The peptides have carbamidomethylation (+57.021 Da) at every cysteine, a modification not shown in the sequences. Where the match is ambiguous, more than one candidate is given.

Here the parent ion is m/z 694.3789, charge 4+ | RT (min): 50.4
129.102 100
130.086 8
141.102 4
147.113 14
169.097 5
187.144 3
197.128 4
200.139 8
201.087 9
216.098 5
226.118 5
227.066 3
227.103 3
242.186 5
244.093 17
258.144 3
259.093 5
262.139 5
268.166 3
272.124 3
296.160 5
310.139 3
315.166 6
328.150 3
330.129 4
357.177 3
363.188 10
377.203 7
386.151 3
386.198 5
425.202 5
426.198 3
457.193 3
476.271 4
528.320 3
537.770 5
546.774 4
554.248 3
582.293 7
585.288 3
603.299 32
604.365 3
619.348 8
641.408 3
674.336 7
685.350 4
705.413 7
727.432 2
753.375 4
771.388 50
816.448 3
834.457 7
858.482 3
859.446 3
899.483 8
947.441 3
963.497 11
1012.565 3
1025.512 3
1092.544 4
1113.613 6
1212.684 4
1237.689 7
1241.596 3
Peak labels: y1-H2O+ at 129.10 | y1-NH3+ at 130.09 | y1+ at 147.11 | b2+ at 200.14 | y2-H2O+ at 258.14 | int. PET-H2O at 310.14 | b3+ at 315.17 | int. PET at 328.15 | int. DQL at 357.18 | y3+ at 377.20 | y7++ at 386.20 | b4-NH3+ at 426.20 | int. PETE at 457.19 | y5-H2O+ at 585.29 | y5+ at 603.30 | y6+ at 674.34 | y13++ at 727.43 | y7-H2O+ at 753.38 | y7+ at 771.39 | y15++ at 858.48 | y8+ at 899.48 | y9+ at 1012.57 | y10+ at 1113.61 | y11+ at 1212.68
First choice: AKDQLTCNKFDLKVTIKPAPETEK (confident, 99%)
Precursor error: +6.5 ppm
Explained intensity: 59%
Cleavages seen: 13 of 23
Source protein: Complement C3 (C3, P01024)
Observed mass: 2773.486 Da
Residues the ladder does not order: A1-K2, Q4-K9, F10-D11, L12-K13, P20-E21, T22-E23

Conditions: Sample from Homo sapiens. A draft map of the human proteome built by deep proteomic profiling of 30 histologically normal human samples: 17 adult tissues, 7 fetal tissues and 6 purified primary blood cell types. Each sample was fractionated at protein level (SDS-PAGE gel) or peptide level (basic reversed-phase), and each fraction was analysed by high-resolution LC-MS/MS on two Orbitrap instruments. Conditions of this sample: clinical group: histologically normal; time: adult; material: gallbladder; extract: basic reversed-phase peptide fractionation; method: basic reversed-phase fractionation, LTQ Orbitrap Elite; fraction: 13. Enzymatic digestion was performed using trypsin. The fragments were produced by HCD.